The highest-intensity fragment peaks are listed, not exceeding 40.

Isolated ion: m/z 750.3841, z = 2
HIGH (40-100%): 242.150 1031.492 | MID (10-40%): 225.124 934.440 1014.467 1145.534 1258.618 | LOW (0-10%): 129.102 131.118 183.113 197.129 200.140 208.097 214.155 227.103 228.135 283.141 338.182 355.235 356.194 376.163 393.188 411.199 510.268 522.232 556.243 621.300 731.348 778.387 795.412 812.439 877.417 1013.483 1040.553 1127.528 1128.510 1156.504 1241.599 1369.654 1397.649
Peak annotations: 200.14 [internal LN-CO], 214.16 [a2], 225.12 [b2-NH3], 228.14 [internal LN], 242.15 [b2], 283.14 [internal PGQ], 355.24 [b3], 356.19 [internal QLN], 376.16 [y2-NH3], 393.19 [y2], 411.20 [internal PGQQ], 510.27 [internal PGQQV], 522.23 [y3], 621.30 [y4], 731.35 [y5-H2O], 877.42 [y6], 934.44 [y7], 1013.48 [y8-H2O], 1014.47 [y8-NH3], 1031.49 [y8], 1127.53 [y9-H2O], 1128.51 [y9-NH3], 1145.53 [y9], 1241.60 [y10-NH3], 1258.62 [y10], 1369.65 [y11-NH3]
Proposed peptide: IQLNPGQQVERW(diox), fairly confident, 90%
PTMs: dioxidation on W12; Formula: C65H102N20O21; Calculated monoisotopic mass: 1498.7528 Da; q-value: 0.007; Species: Caenorhabditis elegans; Measured neutral mass: 1498.754 Da; Residues whose order the peaks leave open: I1-Q2, R11-W12

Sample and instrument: The sample analysed here came from Caenorhabditis elegans. Conditions of this sample: strain: syp-4::ha(ie29); gfp::cosa-1(meIs8); genotype: HA-tagged SYP-4, GFP-tagged COSA-1; material: meiotic nuclei from germline; time: young adult (48 hours after L1); medium: peptone-enriched nematode growth medium with E. coli OP50; treatment: bait: anti-HA antibody (SYP-4::HA); extract: anti-HA immunoprecipitation, in-gel digestion. The sample was digested using chymotrypsin.